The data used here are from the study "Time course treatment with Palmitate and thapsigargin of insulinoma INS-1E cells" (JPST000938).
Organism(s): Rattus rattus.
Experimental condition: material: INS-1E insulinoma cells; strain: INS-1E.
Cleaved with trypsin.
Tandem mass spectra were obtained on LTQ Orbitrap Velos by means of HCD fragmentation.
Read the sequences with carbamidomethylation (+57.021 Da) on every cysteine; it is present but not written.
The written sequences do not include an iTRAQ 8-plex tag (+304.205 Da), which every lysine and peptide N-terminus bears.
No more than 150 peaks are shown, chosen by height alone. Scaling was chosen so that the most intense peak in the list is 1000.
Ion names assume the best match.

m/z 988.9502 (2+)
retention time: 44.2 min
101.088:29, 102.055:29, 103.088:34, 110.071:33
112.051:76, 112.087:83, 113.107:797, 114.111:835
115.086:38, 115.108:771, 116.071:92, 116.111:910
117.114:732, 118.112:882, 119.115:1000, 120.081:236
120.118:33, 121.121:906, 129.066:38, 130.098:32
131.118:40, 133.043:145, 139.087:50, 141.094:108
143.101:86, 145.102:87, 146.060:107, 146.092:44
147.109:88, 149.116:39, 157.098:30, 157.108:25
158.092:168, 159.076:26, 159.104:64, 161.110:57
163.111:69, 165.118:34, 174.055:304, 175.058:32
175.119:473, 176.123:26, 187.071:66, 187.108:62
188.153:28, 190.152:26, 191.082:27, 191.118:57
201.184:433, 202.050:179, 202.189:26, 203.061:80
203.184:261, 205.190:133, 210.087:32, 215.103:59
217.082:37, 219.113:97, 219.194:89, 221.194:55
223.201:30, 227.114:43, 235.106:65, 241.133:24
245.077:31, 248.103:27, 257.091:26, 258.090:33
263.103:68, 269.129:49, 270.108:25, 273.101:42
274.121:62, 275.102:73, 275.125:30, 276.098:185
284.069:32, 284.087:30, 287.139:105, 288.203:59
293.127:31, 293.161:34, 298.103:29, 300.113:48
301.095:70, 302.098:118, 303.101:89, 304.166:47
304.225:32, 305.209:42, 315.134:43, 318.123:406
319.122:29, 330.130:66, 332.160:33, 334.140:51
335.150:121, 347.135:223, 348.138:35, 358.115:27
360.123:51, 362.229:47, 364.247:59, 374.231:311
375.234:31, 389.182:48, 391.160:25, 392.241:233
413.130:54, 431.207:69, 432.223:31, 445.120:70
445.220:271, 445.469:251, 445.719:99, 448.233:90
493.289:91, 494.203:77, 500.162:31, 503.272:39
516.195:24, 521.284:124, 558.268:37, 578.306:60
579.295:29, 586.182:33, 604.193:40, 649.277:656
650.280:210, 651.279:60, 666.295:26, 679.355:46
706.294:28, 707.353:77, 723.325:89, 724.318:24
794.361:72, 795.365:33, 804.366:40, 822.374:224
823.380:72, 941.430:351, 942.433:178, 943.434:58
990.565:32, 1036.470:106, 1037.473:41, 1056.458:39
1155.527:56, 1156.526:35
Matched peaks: 175.12 y1, 335.15 y2, 448.23 y3, 666.30 y4, 723.33 y5, 794.36 y6, 941.43 y7, 1056.46 y8, 1155.53 y9, 392.24 b1, 521.28 b2, 578.31 b3, 707.35 b4, 822.37 b5, 1036.47 b7, 157.11 y1-H2O, 158.09 y1-NH3, 318.12 y2-NH3, 431.21 y3-NH3, 649.28 y4-NH3, 706.29 y5-NH3, 503.27 b2-H2O, 804.37 b5-H2O, 364.25 a1, 493.29 a2, 679.36 a4, 284.09 int GED-H2O, 302.10 int GED, 330.13 int DVD, 334.14 int DFA, 347.14 int AGW[+31.9898], 389.18 int GW[+31.9898]L, 391.16 int DFAG, 494.20 int FAGW[+31.9898], 102.06 immonium E, 112.09 immonium R-NH3, 133.04 immonium C(cam), 305.21 intact tag, 113.11 tag reporter, 114.11 tag reporter, 115.11 tag reporter, 116.11 tag reporter, 117.11 tag reporter, 118.11 tag reporter, 119.12 tag reporter, 120.12 tag reporter, 121.12 tag reporter, 176.12 y1 M+1, 319.12 y2-NH3 M+1, 348.14 int AGW[+31.9898] M+1, 650.28 y4-NH3 M+1, 651.28 y4-NH3 M+2, 724.32 y5 M+1, 795.37 y6 M+1, 823.38 b5 M+1, 942.43 y7 M+1, 943.43 y7 M+2, 1037.47 b7 M+1, 1156.53 y9 M+1
Possible identities:
1) SEGEDVDFAGW[+31.9898]LCR (confidence 0.90)
Monoisotopic mass: 1975.8889 Da
Mass error: -1.5 ppm
Explained intensity: 65%
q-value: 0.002
Observed mass: 1975.886 Da
Order not fixed by the main ion series: none